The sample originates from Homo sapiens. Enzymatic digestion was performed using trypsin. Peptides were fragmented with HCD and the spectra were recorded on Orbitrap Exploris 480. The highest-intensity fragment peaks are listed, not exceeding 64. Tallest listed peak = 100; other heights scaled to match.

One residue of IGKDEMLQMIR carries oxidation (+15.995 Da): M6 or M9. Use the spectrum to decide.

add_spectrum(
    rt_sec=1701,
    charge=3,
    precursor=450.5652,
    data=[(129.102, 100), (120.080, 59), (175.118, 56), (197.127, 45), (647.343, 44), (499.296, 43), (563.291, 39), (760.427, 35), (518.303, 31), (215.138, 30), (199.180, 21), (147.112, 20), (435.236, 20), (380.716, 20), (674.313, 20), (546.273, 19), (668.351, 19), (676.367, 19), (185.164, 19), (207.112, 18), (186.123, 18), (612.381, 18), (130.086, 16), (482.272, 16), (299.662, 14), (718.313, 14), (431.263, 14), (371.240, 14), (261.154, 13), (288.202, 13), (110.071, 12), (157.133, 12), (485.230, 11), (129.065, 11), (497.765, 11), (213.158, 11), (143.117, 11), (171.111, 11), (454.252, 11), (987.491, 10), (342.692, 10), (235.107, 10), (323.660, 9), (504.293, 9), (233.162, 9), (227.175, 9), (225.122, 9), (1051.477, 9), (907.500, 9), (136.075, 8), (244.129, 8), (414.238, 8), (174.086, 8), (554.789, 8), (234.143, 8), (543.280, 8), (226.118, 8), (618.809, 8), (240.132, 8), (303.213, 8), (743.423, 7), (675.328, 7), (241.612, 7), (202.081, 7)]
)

M9, not M6, is consistent with y3 at 435.236, y4 at 563.291 and b6 at 674.313. The modification is assigned to M9: IGKDEMLQM(ox)IR.

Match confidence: confident, 99%
Assignments:
  175.12 y1
  499.30 y4-CH4SO
  563.29 y4
  435.24 y3
  674.31 b6
  546.27 y4-NH3
  676.37 y5
  612.38 y5-CH4SO
  371.24 y3-CH4SO
  288.20 y2
  143.12 a2
  171.11 b2
  987.49 y8-CH4SO
  1051.48 y8
  414.24 b4
  543.28 b5
  618.81 y10++
  743.42 y6-CH4SO